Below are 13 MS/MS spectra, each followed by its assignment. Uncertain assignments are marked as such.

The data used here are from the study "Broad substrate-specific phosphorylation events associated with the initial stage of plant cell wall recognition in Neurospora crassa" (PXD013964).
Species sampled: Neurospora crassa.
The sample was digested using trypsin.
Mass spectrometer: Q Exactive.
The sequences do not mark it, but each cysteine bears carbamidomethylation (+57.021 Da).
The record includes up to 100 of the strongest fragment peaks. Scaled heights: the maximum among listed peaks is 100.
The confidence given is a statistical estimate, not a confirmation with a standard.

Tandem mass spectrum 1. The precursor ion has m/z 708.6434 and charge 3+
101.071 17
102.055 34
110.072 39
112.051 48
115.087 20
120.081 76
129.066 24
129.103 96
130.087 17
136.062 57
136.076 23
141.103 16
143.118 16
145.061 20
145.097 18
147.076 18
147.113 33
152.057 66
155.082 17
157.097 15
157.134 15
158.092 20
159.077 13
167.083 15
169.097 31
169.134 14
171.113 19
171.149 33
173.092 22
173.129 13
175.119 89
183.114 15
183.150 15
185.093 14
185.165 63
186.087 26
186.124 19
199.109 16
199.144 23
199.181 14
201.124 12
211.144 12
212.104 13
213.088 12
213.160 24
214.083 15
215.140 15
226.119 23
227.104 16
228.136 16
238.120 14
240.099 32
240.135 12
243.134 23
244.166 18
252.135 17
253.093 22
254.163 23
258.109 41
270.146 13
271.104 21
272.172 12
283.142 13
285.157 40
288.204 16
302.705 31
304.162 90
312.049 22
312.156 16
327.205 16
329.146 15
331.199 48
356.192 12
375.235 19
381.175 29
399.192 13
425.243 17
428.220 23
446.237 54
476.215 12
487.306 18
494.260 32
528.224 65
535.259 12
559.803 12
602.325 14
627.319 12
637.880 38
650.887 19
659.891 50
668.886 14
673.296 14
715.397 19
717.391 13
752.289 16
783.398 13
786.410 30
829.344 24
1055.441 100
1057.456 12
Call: SS[+79.9663]TASSLELIPESHEGDER, long shot; or SSTASS[+79.9663]LELIPESHEGDER, long shot; or S[+79.9663]STASSLELIPESHEGDER, long shot; or SSTAS[+79.9663]SLELIPESHEGDER, long shot
The site of the modification is ambiguous.
Annotated peaks, assuming the first: 1055.441 [y9] | 304.162 [y2] | 175.119 [y1] | 528.224 [y9²⁺] | 258.109 [b3-H3PO4] | 110.072 [H immonium] | 102.055 [E immonium] | 829.344 [y7] | 158.092 [y1-NH3] | 329.146 [b4-H3PO4] | 476.215 [y4]

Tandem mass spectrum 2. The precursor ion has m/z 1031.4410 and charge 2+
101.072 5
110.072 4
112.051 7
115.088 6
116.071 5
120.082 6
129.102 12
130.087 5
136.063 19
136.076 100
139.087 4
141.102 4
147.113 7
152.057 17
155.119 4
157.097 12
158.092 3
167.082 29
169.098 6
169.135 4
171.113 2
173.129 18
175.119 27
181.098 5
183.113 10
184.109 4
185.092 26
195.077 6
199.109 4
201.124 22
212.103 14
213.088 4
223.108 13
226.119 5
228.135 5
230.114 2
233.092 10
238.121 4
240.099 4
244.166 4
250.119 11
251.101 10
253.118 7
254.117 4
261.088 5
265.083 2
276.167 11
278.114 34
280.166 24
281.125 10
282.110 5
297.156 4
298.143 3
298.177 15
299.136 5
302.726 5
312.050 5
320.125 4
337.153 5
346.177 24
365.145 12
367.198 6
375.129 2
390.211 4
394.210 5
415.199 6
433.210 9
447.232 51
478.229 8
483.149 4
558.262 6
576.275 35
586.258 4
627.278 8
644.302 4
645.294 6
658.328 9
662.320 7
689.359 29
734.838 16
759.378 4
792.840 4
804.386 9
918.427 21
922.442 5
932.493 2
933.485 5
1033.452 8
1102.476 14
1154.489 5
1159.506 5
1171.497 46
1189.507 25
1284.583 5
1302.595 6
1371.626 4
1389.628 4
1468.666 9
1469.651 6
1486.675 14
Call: LSYNPSLSS[+79.9663]DNDIEGNTR, very likely; or LSYNPSLS[+79.9663]SDNDIEGNTR, long shot
The site of the modification is ambiguous.
Annotated peaks, assuming the first: 136.076 [Y immonium] | 447.232 [y4] | 576.275 [y5] | 278.114 [int YN] | 167.082 [int PS-H2O] | 689.359 [y6] | 175.119 [y1] | 185.092 [int PS] | 1189.507 [y11-H3PO4] | 280.166 [int PSL-H2O] | 346.177 [b3-H2O] | 201.124 [b2] | 918.427 [y8] | 173.129 [a2] | 298.177 [int PSL] | 1486.675 [y14-H3PO4] | 1102.476 [y10-H3PO4] | 212.103 [int NP] | 223.108 [int SY-CO] | 365.145 [int SYN] | 157.097 [int PS-CO] | 276.167 [y2] | 250.119 [int YN-CO] | 183.113 [b2-H2O] | 281.125 [int NPS-H2O] | 251.101 [int SY] | 233.092 [int SY-H2O] | 804.386 [y7] | 1033.452 [y9] | 478.229 [b4] | 662.320 [b6] | 558.262 [b5-NH3] | 645.294 [b6-NH3] | 1302.595 [y12-H3PO4] | 299.136 [int NPS] | 1389.628 [y13-H3PO4] | 184.109 [int NP-CO] | 483.149 [int LSS[+79.9663]D] | 644.302 [b6-H2O] | 390.211 [y3] | 792.840 [y14²⁺] | 158.092 [y1-NH3]

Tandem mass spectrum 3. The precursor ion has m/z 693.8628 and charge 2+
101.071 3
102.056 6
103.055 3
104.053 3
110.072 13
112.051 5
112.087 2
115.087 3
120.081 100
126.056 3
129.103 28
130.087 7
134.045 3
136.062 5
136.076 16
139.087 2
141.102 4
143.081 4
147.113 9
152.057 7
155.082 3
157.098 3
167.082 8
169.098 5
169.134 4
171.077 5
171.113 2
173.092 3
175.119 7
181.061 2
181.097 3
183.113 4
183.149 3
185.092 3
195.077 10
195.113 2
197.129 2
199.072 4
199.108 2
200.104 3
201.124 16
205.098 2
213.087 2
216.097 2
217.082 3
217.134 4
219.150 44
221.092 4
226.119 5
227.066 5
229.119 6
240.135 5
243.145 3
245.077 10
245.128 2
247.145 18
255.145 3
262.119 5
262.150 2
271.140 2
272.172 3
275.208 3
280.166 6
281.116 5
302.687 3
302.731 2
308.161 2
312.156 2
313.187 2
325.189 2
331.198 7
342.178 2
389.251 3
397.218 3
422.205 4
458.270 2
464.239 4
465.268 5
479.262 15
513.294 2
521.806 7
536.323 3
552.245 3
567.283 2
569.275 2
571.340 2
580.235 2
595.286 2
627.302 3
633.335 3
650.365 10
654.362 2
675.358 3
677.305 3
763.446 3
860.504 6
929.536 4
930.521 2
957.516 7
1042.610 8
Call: FVIS[+79.9663]PINFNKK, near certain
Annotated peaks: 120.081 [F immonium] | 219.150 [a2] | 129.103 [y1-H2O] | 247.145 [b2] | 650.365 [y5] | 147.113 [y1] | 1042.610 [y9-H3PO4] | 521.806 [y9-H3PO4²⁺] | 130.087 [y1-NH3] | 860.504 [y7] | 465.268 [y8-H3PO4²⁺] | 536.323 [y4] | 763.446 [y6] | 389.251 [y3] | 275.208 [y2] | 633.335 [y5-NH3] | 571.340 [y10-H3PO4²⁺] | 325.189 [int PIN]

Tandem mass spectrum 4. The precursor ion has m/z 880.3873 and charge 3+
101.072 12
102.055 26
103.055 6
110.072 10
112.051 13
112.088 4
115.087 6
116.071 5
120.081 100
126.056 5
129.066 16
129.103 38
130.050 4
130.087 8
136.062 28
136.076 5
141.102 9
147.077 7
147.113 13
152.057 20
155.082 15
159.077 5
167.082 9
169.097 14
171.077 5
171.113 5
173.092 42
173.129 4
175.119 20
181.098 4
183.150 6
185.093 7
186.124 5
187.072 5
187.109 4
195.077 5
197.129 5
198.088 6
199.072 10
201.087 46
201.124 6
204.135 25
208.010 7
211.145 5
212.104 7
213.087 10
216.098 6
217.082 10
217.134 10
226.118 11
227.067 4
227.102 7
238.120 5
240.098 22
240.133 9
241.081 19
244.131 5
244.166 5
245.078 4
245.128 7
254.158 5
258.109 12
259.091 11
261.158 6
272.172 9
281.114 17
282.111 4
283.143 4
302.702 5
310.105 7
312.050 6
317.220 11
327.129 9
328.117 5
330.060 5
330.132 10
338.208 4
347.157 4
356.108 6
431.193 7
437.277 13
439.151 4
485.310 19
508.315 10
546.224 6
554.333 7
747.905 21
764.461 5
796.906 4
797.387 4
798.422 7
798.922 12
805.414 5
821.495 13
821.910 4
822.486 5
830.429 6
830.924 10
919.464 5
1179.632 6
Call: AEEQSEEEDPFADDKGPIS[+79.9663]PALGK, near certain
Annotated peaks: 120.081 [F immonium] | 201.087 [b2] | 173.092 [a2] | 129.103 [y1-H2O] | 102.055 [E immonium] | 204.135 [y2] | 747.905 [y15-H3PO4²⁺] | 485.310 [y5] | 147.113 [y1] | 821.495 [y9-H3PO4] | 101.072 [Q immonium] | 317.220 [y3] | 330.132 [b3] | 130.087 [y1-NH3] | 554.333 [y6-H3PO4] | 431.193 [int DPFA] | 546.224 [int PFADD] | 1179.632 [y12-H3PO4] | 764.461 [y8-H3PO4] | 805.414 [y16-H3PO4²⁺] | 186.124 [y2-H2O] | 919.464 [y9] | 187.109 [y2-NH3]

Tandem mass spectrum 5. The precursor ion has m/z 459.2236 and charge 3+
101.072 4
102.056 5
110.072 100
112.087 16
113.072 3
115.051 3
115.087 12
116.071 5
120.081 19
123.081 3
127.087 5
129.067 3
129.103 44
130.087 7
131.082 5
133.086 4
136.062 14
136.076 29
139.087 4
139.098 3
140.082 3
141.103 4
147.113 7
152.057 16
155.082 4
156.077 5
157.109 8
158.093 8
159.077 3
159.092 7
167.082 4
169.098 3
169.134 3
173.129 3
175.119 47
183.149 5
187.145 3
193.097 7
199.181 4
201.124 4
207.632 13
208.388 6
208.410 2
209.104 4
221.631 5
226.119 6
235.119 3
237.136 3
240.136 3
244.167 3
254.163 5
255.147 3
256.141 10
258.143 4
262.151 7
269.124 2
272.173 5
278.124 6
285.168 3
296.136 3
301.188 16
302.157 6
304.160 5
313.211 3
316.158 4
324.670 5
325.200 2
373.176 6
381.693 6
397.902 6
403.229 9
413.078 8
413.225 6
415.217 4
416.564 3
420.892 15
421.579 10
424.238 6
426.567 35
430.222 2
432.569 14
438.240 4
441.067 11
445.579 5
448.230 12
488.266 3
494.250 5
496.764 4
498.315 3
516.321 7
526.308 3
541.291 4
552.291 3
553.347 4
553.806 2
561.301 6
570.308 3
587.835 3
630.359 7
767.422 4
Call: RRES[+79.9663]HNLVER, near certain
Annotated peaks: 110.072 [H immonium] | 175.119 [y1] | 426.567 [p-H3PO4³⁺] | 112.087 [R-NH3 immonium] | 256.141 [b4-H3PO4²⁺] | 403.229 [y3] | 158.093 [y1-NH3] | 157.109 [b2²⁺] | 516.321 [y4] | 630.359 [y5] | 424.238 [b3-H2O] | 561.301 [y9-H3PO4²⁺] | 381.693 [b6-H3PO4²⁺] | 102.056 [E immonium] | 324.670 [b5-H3PO4²⁺] | 221.631 [b3²⁺] | 304.160 [y2] | 767.422 [y6] | 438.240 [b7-H3PO4²⁺] | 552.291 [b9-H3PO4²⁺] | 313.211 [b2]

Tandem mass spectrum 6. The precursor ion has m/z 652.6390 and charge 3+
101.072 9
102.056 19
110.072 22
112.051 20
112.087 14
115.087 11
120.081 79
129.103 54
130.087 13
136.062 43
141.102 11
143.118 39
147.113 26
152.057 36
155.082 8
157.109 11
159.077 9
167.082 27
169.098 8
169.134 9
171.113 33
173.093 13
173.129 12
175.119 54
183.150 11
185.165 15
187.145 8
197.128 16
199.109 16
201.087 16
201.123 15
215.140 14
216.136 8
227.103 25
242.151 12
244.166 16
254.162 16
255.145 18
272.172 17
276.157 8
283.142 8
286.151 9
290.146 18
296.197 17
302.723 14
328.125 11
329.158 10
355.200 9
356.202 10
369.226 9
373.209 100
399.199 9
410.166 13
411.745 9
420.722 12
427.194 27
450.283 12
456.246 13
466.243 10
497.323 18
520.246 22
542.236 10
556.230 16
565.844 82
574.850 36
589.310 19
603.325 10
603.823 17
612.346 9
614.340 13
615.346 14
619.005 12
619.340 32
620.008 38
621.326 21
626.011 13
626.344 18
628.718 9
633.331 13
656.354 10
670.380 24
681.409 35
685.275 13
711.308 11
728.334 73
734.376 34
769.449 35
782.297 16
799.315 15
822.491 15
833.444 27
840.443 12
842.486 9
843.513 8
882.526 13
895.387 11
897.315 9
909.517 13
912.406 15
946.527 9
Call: S[+79.9663]GSNVEENILVTLM[+15.9949]PEK, toss-up; or SGS[+79.9663]NVEENILVTLM[+15.9949]PEK, toss-up
The site of the modification is ambiguous.
Annotated peaks, assuming the first: 373.209 [y3] | 129.103 [y1-H2O] | 769.449 [y7-CH4SO] | 734.376 [y6] | 833.444 [y7] | 427.194 [b5-H3PO4] | 147.113 [y1] | 670.380 [y6-CH4SO] | 520.246 [y4] | 102.056 [E immonium] | 556.230 [b6-H3PO4] | 912.406 [b9-H3PO4] | 799.315 [b8-H3PO4] | 456.246 [y4-CH4SO] | 882.526 [y8-CH4SO] | 633.331 [y5] | 685.275 [b7-H3PO4] | 130.087 [y1-NH3] | 328.125 [b4-H3PO4] | 355.200 [y3-H2O] | 946.527 [y8] | 276.157 [y2]

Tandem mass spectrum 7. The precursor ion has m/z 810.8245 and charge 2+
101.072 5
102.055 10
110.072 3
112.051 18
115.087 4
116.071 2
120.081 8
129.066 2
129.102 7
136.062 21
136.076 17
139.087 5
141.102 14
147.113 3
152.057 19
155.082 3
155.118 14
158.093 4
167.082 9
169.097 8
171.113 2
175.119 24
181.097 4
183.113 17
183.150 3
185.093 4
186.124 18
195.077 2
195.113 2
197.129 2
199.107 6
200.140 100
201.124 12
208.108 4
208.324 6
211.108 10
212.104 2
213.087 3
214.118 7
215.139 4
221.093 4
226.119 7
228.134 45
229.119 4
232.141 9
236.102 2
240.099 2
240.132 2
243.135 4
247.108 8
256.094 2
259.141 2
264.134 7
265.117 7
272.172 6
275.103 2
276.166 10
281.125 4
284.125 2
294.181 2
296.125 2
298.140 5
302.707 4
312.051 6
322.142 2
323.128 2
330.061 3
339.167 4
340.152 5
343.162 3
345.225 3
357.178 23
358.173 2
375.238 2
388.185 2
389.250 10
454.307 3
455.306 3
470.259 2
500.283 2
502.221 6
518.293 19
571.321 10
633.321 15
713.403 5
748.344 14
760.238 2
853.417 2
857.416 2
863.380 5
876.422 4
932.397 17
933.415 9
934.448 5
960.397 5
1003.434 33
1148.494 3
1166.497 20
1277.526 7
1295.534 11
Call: NIEYAS[+79.9663]DDDELTR, near certain
Annotated peaks: 200.140 [a2] | 228.134 [b2] | 1003.434 [y9-H3PO4] | 175.119 [y1] | 357.178 [b3] | 1166.497 [y10-H3PO4] | 518.293 [y4] | 136.076 [Y immonium] | 932.397 [y8-H3PO4] | 633.321 [y5] | 748.344 [y6] | 1295.534 [y11-H3PO4] | 276.166 [y2] | 102.055 [E immonium] | 211.108 [b2-NH3] | 389.250 [y3] | 340.152 [b3-NH3] | 863.380 [y7] | 158.093 [y1-NH3] | 215.139 [int LT] | 339.167 [b3-H2O] | 243.135 [int IE] | 259.141 [y2-NH3] | 197.129 [int LT-H2O] | 500.283 [y4-H2O]

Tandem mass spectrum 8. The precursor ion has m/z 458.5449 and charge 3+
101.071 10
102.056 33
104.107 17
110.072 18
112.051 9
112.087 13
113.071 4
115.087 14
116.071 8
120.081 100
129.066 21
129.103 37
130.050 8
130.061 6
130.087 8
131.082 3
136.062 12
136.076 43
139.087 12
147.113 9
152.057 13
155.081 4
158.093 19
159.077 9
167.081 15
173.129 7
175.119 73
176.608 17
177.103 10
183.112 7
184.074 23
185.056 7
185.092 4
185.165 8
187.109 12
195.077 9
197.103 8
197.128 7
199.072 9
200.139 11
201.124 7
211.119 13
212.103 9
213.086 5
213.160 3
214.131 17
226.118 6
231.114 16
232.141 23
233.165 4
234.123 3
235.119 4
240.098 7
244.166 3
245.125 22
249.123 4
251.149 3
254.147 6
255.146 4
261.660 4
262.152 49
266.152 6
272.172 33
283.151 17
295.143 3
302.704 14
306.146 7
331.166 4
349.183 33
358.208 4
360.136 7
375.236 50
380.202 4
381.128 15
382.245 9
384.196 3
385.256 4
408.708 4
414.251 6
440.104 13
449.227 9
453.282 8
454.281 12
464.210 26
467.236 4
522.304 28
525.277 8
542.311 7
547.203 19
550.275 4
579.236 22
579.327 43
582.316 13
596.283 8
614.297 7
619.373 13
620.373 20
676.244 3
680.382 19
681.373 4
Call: GRS[+79.9663]PSETGFISR, near certain
Annotated peaks: 120.081 [F immonium] | 175.119 [y1] | 375.236 [y3] | 262.152 [y2] | 579.327 [y5] | 102.056 [E immonium] | 522.304 [y4] | 245.125 [y2-NH3] | 680.382 [y6] | 158.093 [y1-NH3] | 547.203 [b5-H2O] | 283.151 [b3-H3PO4] | 214.131 [b2] | 381.128 [b3] | 112.087 [R-NH3 immonium] | 197.103 [b2-NH3] | 596.283 [b6-H3PO4] | 306.146 [int TGF] | 380.202 [b4-H3PO4] | 261.660 [y4²⁺] | 467.236 [b5-H3PO4] | 358.208 [y3-NH3] | 676.244 [b6-H2O] | 234.123 [b5-H3PO4²⁺]

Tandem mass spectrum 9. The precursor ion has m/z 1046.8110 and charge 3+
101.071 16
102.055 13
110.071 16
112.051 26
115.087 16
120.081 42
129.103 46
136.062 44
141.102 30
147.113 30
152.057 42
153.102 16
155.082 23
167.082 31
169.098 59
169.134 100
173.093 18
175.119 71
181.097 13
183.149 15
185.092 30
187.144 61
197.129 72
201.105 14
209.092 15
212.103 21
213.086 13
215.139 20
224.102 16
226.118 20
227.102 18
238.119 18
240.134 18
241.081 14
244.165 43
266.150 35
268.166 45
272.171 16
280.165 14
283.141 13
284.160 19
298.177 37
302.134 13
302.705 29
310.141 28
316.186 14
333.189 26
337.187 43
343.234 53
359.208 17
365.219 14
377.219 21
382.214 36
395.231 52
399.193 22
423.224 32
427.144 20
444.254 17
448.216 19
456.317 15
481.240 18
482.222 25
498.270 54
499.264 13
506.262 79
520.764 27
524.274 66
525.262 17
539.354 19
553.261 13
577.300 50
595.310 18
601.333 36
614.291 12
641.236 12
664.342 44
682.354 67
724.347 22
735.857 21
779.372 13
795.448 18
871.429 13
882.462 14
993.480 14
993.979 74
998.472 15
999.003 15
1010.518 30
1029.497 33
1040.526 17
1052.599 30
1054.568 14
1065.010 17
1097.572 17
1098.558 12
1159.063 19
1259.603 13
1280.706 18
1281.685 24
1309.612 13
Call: [-17.0265]-QPTITAESTAAPGGAFSPFGEPSGSGS[+79.9663]RAPSR, long shot; or [-17.0265]-QPTITAESTAAPGGAFSPFGEPSGS[+79.9663]GSRAPSR, long shot; or [-17.0265]-QPTITAESTAAPGGAFSPFGEPS[+79.9663]GSGSRAPSR, long shot
The site of the modification is ambiguous.
Annotated peaks, assuming the first: 506.262 [b5-H2O] | 993.979 [y21-H3PO4²⁺] | 175.119 [y1] | 524.274 [b5] | 395.231 [a4] | 577.300 [b6-H2O] | 120.081 [F immonium] | 298.177 [int TIT-H2O] | 1029.497 [y22-H3PO4²⁺] | 423.224 [b4] | 310.141 [b3] | 520.764 [y11-H3PO4²⁺] | 724.347 [b7] | 212.103 [int PGG] | 735.857 [y15-H3PO4²⁺] | 226.118 [int APG] | 1159.063 [y25-H3PO4²⁺] | 595.310 [b6] | 240.134 [int AAP] | 1065.010 [y23-H3PO4²⁺] | 1040.526 [y11-H3PO4] | 359.208 [y3] | 101.071 [Q immonium] | 209.092 [b2] | 316.186 [int TIT] | 1309.612 [y28-H3PO4²⁺] | 779.372 [y16-H3PO4²⁺] | 283.141 [int APGG] | 181.097 [a2] | 102.055 [E immonium] | 302.134 [int TAE]

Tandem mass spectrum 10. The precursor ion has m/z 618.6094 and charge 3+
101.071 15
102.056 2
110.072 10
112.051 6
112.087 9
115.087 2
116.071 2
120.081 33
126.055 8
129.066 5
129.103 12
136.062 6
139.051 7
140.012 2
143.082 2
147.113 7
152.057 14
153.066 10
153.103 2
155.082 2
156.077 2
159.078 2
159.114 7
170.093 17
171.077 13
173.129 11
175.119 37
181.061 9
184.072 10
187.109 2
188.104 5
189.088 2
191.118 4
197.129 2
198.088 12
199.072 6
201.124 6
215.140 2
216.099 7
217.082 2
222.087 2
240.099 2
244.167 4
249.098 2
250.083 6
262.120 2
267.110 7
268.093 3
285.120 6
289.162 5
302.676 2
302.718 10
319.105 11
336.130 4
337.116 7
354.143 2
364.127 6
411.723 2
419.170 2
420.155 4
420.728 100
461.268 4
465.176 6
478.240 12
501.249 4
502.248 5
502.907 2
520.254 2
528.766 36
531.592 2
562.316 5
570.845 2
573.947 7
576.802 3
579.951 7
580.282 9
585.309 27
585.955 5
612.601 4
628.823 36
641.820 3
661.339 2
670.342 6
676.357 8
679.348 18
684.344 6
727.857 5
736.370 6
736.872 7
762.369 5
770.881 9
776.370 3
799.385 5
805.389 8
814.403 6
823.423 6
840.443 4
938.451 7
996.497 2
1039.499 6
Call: QSS[+79.9663]NTSLTDFNTFRR, near certain
Annotated peaks: 420.728 [y6²⁺] | 175.119 [y1] | 628.823 [y10²⁺] | 528.766 [y8²⁺] | 120.081 [F immonium] | 585.309 [y9²⁺] | 679.348 [y11²⁺] | 101.071 [a1] | 171.077 [int TS-H2O] | 198.088 [b2-H2O] | 478.240 [y7²⁺] | 173.129 [int SL-CO] | 770.881 [y13-H3PO4²⁺] | 112.087 [R-NH3 immonium] | 676.357 [y5-NH3] | 216.099 [b2] | 938.451 [y7-NH3] | 736.872 [y12²⁺ 13C] | 199.072 [b2-NH3] | 201.124 [int SL] | 736.370 [y12²⁺] | 814.403 [y14-H3PO4²⁺] | 1039.499 [y8-NH3] | 823.423 [y6-NH3] | 285.120 [b3-H3PO4] | 670.342 [y11-H2O²⁺] | 188.104 [a2] | 585.955 [p-H3PO4³⁺] | 727.857 [y12-NH3²⁺] | 562.316 [y4-NH3] | 840.443 [y6] | 461.268 [y3-NH3] | 411.723 [y6-H2O²⁺] | 215.140 [int LT] | 217.082 [int TD] | 520.254 [y8-NH3²⁺] | 262.120 [int FN] | 189.088 [int TS] | 197.129 [int LT-H2O]

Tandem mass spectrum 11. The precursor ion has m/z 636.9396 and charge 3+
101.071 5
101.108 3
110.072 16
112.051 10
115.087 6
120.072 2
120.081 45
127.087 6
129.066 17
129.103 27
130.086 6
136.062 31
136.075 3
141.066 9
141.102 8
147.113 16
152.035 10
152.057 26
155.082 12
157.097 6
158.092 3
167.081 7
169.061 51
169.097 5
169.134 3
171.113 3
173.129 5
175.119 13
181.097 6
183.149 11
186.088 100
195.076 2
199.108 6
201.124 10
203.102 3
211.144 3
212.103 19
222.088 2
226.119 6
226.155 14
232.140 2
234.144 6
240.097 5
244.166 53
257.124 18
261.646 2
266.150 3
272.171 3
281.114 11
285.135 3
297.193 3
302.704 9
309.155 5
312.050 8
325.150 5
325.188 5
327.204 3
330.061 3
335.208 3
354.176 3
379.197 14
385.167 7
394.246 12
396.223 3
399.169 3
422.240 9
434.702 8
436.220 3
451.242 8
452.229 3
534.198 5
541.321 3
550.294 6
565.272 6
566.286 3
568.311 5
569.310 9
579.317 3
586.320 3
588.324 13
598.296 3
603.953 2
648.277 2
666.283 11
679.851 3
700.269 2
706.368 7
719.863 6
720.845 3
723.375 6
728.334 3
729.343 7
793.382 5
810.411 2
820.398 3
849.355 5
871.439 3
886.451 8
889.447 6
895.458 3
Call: GQAPGGPIFHNS[+79.9663]PGST[+79.9663]PK, likely; or GQAPGGPIFHNS[+79.9663]PGS[+79.9663]TPK, long shot
The site of the modification is ambiguous.
Annotated peaks, assuming the first: 186.088 [b2] | 244.166 [y2] | 169.061 [b2-NH3] | 120.081 [F immonium] | 129.103 [y1-H2O] | 212.103 [int PGG] | 257.124 [b3] | 110.072 [H immonium] | 147.113 [y1] | 226.155 [y2-H2O] | 666.283 [y6] | 569.310 [int PGGPIF] | 422.240 [int PGGPI] | 729.343 [y14-H3PO4²⁺] | 565.272 [b7] | 130.086 [y1-NH3] | 226.119 [int APG] | 568.311 [y6-H3PO4] | 849.355 [y8-H3PO4] | 309.155 [int PGGP] | 240.097 [b3-NH3] | 101.071 [Q immonium] | 325.188 [int GGPI] | 327.204 [y3-H3PO4] | 158.092 [a2] | 354.176 [b4] | 101.108 [K immonium] | 648.277 [y6-H2O]

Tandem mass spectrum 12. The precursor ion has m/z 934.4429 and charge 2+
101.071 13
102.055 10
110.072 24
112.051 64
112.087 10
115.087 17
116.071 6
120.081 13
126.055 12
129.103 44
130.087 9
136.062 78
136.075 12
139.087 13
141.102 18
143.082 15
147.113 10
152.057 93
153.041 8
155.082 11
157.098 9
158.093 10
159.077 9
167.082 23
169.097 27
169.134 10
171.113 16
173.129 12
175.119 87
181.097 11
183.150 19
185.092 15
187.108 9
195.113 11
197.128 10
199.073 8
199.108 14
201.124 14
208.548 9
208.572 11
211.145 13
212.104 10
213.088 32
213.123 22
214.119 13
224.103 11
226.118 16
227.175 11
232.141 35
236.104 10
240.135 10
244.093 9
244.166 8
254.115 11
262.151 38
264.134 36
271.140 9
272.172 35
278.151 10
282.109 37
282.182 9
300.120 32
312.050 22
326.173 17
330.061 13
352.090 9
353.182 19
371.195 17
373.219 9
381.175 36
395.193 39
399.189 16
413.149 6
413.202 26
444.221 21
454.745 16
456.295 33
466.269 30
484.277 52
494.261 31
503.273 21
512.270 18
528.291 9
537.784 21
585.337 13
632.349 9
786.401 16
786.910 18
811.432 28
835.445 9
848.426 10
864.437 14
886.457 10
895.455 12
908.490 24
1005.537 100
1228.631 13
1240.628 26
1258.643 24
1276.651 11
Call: LPDSVPSS[+79.9663]PPPEEPLAR, very likely; or LPDSVPS[+79.9663]SPPPEEPLAR, long shot
The site of the modification is ambiguous.
Annotated peaks, assuming the first: 1005.537 [y9] | 175.119 [y1] | 484.277 [a5] | 395.193 [b4-H2O] | 282.109 [int PDS-H2O] | 456.295 [y4] | 300.120 [int PDS] | 494.261 [b5-H2O] | 811.432 [y7] | 413.202 [b4] | 1258.643 [y12-H3PO4] | 908.490 [y8] | 537.784 [y10-H3PO4²⁺] | 503.273 [y9²⁺] | 183.150 [a2] | 512.270 [b5] | 326.173 [b3] | 371.195 [int SVPS] | 454.745 [y8²⁺] | 399.189 [int PDSV] | 211.145 [b2] | 585.337 [y5] | 102.055 [E immonium] | 158.093 [y1-NH3] | 112.087 [R-NH3 immonium] | 352.090 [int PSS[+79.9663]] | 282.182 [int PLA]

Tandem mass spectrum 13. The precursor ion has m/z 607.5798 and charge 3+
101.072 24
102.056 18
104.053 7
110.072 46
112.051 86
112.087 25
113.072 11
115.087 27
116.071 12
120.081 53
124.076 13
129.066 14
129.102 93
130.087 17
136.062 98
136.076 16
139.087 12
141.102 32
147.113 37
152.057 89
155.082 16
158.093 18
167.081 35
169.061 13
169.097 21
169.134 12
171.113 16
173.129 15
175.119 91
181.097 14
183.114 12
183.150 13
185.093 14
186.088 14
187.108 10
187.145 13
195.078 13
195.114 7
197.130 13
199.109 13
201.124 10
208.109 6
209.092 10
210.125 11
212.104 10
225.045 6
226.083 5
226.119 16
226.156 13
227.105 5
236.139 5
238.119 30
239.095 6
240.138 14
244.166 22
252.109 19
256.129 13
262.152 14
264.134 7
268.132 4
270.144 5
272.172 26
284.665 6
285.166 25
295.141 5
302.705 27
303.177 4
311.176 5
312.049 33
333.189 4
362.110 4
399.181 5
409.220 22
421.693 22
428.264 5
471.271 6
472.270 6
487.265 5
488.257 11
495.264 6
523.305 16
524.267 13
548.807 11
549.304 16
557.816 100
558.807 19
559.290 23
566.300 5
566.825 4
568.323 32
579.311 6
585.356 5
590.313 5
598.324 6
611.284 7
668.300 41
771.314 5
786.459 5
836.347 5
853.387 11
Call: GGHFSTDS[+79.9663]VGQGSDFSR, toss-up; or GGHFS[+79.9663]TDSVGQGSDFSR, long shot; or GGHFST[+79.9663]DSVGQGSDFSR, long shot
The site of the modification is ambiguous.
Annotated peaks, assuming the first: 175.119 [y1] | 120.081 [F immonium] | 110.072 [H immonium] | 668.300 [y6] | 112.087 [R-NH3 immonium] | 101.072 [Q immonium] | 409.220 [y3] | 252.109 [b3] | 158.093 [y1-NH3] | 262.152 [y2] | 853.387 [y8] | 611.284 [y5] | 836.347 [y8-NH3] | 399.181 [b4] | 771.314 [b8-H3PO4]